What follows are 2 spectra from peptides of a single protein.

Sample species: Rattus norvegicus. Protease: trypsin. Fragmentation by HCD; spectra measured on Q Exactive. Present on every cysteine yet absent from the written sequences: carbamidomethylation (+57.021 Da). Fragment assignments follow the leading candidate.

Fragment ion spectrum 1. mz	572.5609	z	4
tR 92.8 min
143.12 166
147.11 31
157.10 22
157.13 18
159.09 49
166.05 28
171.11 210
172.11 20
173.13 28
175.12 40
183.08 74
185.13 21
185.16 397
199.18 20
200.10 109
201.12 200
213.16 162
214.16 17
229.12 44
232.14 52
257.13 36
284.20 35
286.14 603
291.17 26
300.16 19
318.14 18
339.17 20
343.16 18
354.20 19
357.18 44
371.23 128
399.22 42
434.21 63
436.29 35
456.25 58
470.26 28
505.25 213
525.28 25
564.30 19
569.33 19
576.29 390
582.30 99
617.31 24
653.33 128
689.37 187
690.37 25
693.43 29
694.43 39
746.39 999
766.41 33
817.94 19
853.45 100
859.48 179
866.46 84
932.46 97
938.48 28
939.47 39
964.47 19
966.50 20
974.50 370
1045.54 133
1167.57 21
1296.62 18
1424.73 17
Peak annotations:
147.11	y1
291.17	y3
525.28	y5
582.30	y6
653.33	y7
766.41	y8
853.45	y9
1167.57	y11
1296.62	y12
1424.73	y13
866.46	y16^2+
938.48	y18^2+
213.16	b2
284.20	b3
817.94	b15^2+
564.30	y6-H2O
964.47	y10-NH3
185.16	a2
257.13	internal-AQG
339.17	internal-GSPP
371.23	internal-LKE
436.29	internal-PPLK
159.09	immonium W
Likeliest peptide: LVAQGSPPLKEWQSLAGPHGSK 99%

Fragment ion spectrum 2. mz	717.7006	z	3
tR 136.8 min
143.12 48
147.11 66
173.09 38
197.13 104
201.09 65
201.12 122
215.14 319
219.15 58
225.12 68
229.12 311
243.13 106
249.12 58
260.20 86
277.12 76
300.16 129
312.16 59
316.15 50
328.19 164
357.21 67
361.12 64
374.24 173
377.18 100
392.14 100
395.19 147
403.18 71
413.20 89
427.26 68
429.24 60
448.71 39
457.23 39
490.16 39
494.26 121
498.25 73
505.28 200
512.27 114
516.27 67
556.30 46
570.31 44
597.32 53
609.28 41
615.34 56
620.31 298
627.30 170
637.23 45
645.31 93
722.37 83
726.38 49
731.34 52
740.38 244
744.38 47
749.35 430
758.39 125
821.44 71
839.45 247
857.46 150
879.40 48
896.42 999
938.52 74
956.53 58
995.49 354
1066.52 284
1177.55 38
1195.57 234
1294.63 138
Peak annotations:
147.11	y1
260.20	y2
374.24	y3
505.28	y4
620.31	y5
749.35	y6
896.42	y7
448.71	y7^2+
995.49	y8
498.25	y8^2+
1066.52	y9
1195.57	y10
1294.63	y11
243.13	b2
645.31	b6
758.39	b7
857.46	b8
956.53	b9
357.21	y3-NH3
731.34	y6-H2O
879.40	y7-NH3
1177.55	y10-H2O
225.12	b2-H2O
312.16	b3-H2O
413.20	b4-H2O
512.27	b5-H2O
627.30	b6-H2O
740.38	b7-H2O
839.45	b8-H2O
938.52	b9-H2O
215.14	a2
173.09	internal-EA-CO
201.09	internal-EA
201.12	internal-LS
229.12	internal-DL
249.12	internal-FE-CO
277.12	internal-FE
300.16	internal-VEA
316.15	internal-TVD
328.19	internal-VDL
361.12	internal-DMN
392.14	internal-FED
403.18	internal-STVD
427.26	internal-VDLV
429.24	internal-TVDL
490.16	internal-EDMN
Likeliest peptide: ELSTVDLVVEAVFEDMNLK 99%

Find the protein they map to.
Peroxisomal bifunctional enzyme (Ehhadh, P07896).

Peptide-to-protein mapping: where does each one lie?
ELSTVDLVVEAVFEDMNLK (370-388), LVAQGSPPLKEWQSLAGPHGSK (700-721).

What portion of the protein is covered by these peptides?
Coverage by residue: 41 of 722 (6%).